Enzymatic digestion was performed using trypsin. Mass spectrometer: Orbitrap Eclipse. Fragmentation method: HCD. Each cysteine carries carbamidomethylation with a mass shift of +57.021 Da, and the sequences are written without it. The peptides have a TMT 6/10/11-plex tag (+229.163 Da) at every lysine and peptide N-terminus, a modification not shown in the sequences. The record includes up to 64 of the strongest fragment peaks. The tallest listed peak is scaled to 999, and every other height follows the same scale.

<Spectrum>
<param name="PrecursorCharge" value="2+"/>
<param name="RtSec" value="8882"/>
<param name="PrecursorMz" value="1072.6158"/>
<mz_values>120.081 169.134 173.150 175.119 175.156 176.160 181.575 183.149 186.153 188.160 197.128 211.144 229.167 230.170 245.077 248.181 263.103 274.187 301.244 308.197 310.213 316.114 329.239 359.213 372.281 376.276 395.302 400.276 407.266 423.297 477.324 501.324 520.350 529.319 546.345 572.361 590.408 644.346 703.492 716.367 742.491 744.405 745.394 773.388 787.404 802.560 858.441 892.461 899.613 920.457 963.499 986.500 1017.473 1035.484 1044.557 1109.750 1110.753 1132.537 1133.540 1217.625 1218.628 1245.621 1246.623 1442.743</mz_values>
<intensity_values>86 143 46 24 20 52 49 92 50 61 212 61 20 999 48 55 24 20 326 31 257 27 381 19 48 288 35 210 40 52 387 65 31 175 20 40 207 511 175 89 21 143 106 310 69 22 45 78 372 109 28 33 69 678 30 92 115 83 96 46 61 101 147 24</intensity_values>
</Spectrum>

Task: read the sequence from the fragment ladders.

Precursor: m/z 1072.6158; charge: 2+; neutral mass: 2143.217 Da.

y series, read from the C-terminus, starting from water plus a proton (19.018):
y1 376.276: +357.258 = K(+229.16)
y2 477.324: +101.048 = T
y3 590.408: +113.084 = L/I
y4 703.492: +113.084 = L/I
y5 802.560: +99.068 = V
y6 899.613: +97.053 = P
y8 1109.750: +210.137 = maybe L/I + P; order not shown
MH+ exceeds the last y ion by 1034.47, corresponding to an unassigned stretch

Series: b; read from: N-terminus; start: a proton (1.007):
b1 329.239: +328.232 = V with the terminal +229.16
b2 400.276: +71.037 = A
b3 529.319: +129.043 = E
b4 644.346: +115.027 = D
b5 773.388: +129.042 = E
b6 920.457: +147.069 = F
b7 1035.484: +115.027 = D
b8 1132.537: +97.053 = P
b9 1245.621: +113.084 = L/I

The matching sequence is VAEDEFDPIPVLITK, which has a calculated mass of 2143.218 Da. Note that the steps do not separate L from I.

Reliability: very strong, 99%
Fragment annotation:
* 120.081 = imm F
* 169.134 = int PV-28
* 183.149 = int PI-28
* 197.128 = int PV
* 211.144 = int PI
* 230.170 = cleaved tag
* 245.077 = int ED
* 263.103 = int FD
* 301.244 = a1
* 308.197 = int PIP
* 310.213 = int IPV
* 316.114 = int AED
* 329.239 = b1
* 372.281 = a2
* 376.276 = y1
* 400.276 = b2
* 407.266 = int PIPV
* 423.297 = int IPVL
* 477.324 = y2
* 501.324 = a3
* 520.350 = int PIPVL
* 529.319 = b3
* 590.408 = y3
* 644.346 = b4
* 703.492 = y4
* 745.394 = a5
* 773.388 = b5
* 802.560 = y5
* 892.461 = a6
* 899.613 = y6
* 920.457 = b6
* 1017.473 = b7-18
* 1035.484 = b7
* 1109.750 = y8
* 1110.753 = y8 13C
* 1132.537 = b8
* 1133.540 = b8 13C
* 1217.625 = a9
* 1218.628 = a9 13C
* 1245.621 = b9
* 1246.623 = b9 13C